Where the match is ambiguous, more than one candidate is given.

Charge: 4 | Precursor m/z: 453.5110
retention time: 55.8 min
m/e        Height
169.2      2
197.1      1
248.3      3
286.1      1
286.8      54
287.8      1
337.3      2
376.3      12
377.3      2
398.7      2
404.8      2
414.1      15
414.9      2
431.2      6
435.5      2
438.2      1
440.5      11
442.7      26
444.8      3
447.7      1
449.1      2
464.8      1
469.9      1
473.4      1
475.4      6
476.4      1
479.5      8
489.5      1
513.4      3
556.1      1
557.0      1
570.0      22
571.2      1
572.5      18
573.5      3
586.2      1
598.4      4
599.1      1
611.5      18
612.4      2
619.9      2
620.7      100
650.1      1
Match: K[+229.1629]HDNWDLTPVK[+229.1629]
Match probability: 0.50
Runners-up: [+229.1629]-KHDNWDLTPVK[+229.1629] (prob. 0.35)
The site of the modification is ambiguous.
Observed mass: 1810.015 Da
Marked peaks (best match): 248.3 -> b2++ | 286.8 -> y3++ | 337.3 -> y4++ | 376.3 -> y1 | 377.3 -> y1 isotope | 414.1 -> b8+++ | 442.7 -> y6-H2O++ or y6-NH3++ | 475.4 -> y2 | 476.4 -> y2 isotope | 513.4 -> b6++ | 570.0 -> b7++ | 572.5 -> y3 | 573.5 -> y3 isotope | 611.5 -> b8-H2O++ | 620.7 -> b8++

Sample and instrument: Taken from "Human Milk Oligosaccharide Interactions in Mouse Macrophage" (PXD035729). Taxonomy: Mus musculus. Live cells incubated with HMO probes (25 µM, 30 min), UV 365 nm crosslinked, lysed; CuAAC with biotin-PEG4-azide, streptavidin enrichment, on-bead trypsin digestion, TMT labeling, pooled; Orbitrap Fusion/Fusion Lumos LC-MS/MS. Protease: trypsin. Fragmentation type: CID. Expect fragment mass errors of up to 0.5 m/z.